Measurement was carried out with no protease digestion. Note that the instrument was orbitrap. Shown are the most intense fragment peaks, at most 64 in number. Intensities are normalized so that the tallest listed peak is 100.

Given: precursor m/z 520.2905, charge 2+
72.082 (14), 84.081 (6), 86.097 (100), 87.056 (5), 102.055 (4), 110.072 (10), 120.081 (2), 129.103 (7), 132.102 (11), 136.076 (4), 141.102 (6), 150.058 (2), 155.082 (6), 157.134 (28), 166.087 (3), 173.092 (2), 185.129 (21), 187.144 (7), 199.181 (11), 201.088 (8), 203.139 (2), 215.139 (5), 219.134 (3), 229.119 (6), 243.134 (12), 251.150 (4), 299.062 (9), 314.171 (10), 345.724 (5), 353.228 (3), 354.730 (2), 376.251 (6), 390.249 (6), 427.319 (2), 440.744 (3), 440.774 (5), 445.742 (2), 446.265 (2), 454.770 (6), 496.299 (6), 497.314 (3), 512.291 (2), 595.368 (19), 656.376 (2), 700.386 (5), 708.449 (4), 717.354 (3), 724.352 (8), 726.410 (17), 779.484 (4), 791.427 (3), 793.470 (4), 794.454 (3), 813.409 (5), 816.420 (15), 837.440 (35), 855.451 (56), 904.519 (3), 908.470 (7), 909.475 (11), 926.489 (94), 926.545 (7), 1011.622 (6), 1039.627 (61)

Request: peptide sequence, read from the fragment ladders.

Converting the precursor at m/z 520.2905 (2+) to neutral mass gives 1038.566 Da.

We read the y series from the C-terminus, starting from water plus a proton (19.018):
y1 132.102: +113.084 = L/I
y2 203.139: +71.037 = A
y4 496.299: +293.160 = maybe H + R; order not shown
y5 595.368: +99.069 = V
y6 726.410: +131.042 = M
y7 855.451: +129.041 = E
y8 926.489: +71.038 = A
Remaining mass between the last y ion and MH+: 113.08 = L/I

Beginning at a proton (1.007), read the b ions from the N-terminus:
b2 185.129: +184.122 = maybe A + L/I; order not shown
b3 314.171: +129.042 = E
b? 700.386: +386.215 = a stretch of undetermined residues
b? 837.440: +137.054 = H
b? 908.470: +71.030 = A
Subtract the last b ion from the whole peptide (MH+, less water): 113.09 = L/I

From b 700.386, y 496.299 and the neutral mass: 156.10 = R

Assigned peptide IAEMVRHAL, theoretical mass 1038.564 Da. These steps cannot tell L from I.

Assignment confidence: 0.99
Peaks accounted for:
- 132.102: y1
- 203.139: y2
- 496.299: y4
- 595.368: y5
- 726.410: y6
- 855.451: y7
- 926.489: y8
- 185.129: b2
- 314.171: b3
- 700.386: b6
- 837.440: b7
- 908.470: b8
- 445.742: b8-H2O²⁺
- 157.134: a2
- 173.092: internal AE-CO
- 201.088: internal AE
- 72.082: V immonium
- 86.097: L/I immonium
- 102.055: E immonium
- 110.072: H immonium